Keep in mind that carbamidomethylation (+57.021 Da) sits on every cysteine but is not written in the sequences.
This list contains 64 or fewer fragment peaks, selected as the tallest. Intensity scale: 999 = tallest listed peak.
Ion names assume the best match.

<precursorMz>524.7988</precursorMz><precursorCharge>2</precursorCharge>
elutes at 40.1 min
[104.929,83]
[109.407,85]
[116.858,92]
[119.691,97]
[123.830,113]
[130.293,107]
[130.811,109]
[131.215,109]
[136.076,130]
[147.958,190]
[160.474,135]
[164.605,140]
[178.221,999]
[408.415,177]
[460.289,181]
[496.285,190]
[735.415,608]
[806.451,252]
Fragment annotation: y6 (735.415), y7 (806.451), y4 (460.289)
Shortlist:
1) K[GG]AFQATLR, probability 90%
Molecular formula: C46H77N15O13
Theoretical neutral mass: 1047.5825 Da
Precursor error: +0.5 ppm
Backbone bonds with an ion: 3 of 7
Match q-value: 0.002
Protein match: Integrator complex assembly factor BRAT1 (BRAT1, Q6PJG6)
Location: 469-476
Protein's organism: Homo sapiens
Residues whose order the peaks leave open: F3-Q4, A5-R8

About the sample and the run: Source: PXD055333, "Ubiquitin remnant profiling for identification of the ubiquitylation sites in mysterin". The biological source of the sample is Homo sapiens. Sample conditions: strain: HEK293T; material: cells; genotype: mysterin RING finger and ATPase mutant (H4014N/K2426A/K2775A) overexpression; extract: K-ε-GG ubiquitin remnant peptide enrichment. Digestion enzyme: trypsin. Setup: Orbitrap Fusion Lumos, HCD.